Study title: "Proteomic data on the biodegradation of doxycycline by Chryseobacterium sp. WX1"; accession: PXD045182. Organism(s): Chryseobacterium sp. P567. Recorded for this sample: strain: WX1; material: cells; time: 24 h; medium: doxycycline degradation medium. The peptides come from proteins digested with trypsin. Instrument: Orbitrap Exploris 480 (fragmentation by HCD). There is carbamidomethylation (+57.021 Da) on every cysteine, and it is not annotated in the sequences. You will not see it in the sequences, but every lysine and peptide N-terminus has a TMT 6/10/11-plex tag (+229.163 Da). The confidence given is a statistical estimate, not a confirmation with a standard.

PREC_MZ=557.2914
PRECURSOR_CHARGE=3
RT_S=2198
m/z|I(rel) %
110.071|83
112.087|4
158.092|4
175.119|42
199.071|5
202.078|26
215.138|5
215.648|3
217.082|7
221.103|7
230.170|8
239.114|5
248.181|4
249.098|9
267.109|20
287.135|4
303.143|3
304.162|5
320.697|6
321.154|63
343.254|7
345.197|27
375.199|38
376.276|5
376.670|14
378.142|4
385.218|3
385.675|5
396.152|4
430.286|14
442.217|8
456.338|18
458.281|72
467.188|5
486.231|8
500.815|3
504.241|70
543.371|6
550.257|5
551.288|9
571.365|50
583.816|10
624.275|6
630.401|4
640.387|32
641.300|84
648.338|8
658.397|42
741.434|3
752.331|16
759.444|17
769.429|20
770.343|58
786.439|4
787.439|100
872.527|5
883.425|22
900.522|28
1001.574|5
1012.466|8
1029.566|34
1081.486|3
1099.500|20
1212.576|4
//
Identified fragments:
175.12 y1
304.16 y2
375.20 y3
504.24 y4
641.30 y5
321.15 y5 2+
770.34 y6
385.68 y6 2+
883.43 y7
442.22 y7 2+
1012.47 y8
1099.50 y9
550.26 y9 2+
1212.58 y10
345.20 b1
458.28 b2
571.37 b3
658.40 b4
787.44 b5
900.52 b6
1029.57 b7
583.82 b8 2+
648.34 b9 2+
158.09 y1-NH3
287.14 y2-NH3
486.23 y4-H2O
624.28 y5-NH3
752.33 y6-H2O
376.67 y6-H2O 2+
1081.49 y9-H2O
640.39 b4-H2O
769.43 b5-H2O
430.29 a2
543.37 a3
630.40 a4
759.44 a5
872.53 a6
1001.57 a7
551.29 precursor-H2O 3+
199.07 internal SE-H2O
217.08 internal SE
239.11 internal EH-CO
249.10 internal EH-H2O
267.11 internal EH
378.14 internal EHE-H2O
396.15 internal EHE
467.19 internal EHEA
110.07 immonium H
112.09 immonium R-NH3
230.17 intact tag
Leading candidate: DIISELEHEAER [99%]
Mass error: +0.1 ppm
Explained intensity: 92%
Bond coverage: 11 of 11
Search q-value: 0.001